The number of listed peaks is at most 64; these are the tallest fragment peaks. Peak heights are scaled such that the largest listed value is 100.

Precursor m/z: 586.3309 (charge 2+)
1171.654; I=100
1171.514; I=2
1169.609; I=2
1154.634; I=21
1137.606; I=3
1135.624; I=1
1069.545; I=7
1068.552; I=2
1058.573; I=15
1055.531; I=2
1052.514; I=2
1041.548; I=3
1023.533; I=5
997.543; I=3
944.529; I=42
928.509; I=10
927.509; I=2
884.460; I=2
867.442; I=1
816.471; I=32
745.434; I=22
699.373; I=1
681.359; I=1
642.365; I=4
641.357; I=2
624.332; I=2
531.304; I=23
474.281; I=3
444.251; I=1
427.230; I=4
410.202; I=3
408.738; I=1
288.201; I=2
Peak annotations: 288.201 (y2) | 408.738 (y6^2) | 410.202 (b4-NH3) | 427.230 (b4) | 474.281 (y3) | 531.304 (y4) | 624.332 (b5-NH3) | 641.357 (b5) | 681.359 (b6-NH3) | 745.434 (y5) | 816.471 (y6) | 867.442 (b7-NH3) | 884.460 (b7) | 927.509 (y7-NH3) | 944.529 (y7) | 997.543 (b8) | 1041.548 (y8-NH3) | 1058.573 (y8) | 1171.654 (prec)
Interpretation: LNQAK(+86.04)GWLR
Est. probability: 90%
Modified residues: hydroxyisobutyrylation on K5 | Chemical formula: C53H86N16O14 | Theoretical neutral mass: 1170.6509 Da | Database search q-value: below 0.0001 | Protein: Vinculin (Vcl, Q64727) | Organism: Mus musculus | Precursor neutral mass: 1170.647 Da | Order taken from the database: none

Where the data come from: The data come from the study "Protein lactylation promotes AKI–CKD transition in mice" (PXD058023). Sample: Mus musculus. Experimental condition: material: kidney. Proteins were subjected to digestion with trypsin. MS used: timsTOF Pro. Fragments with a clear isotope pattern were recalculated as singly charged ions.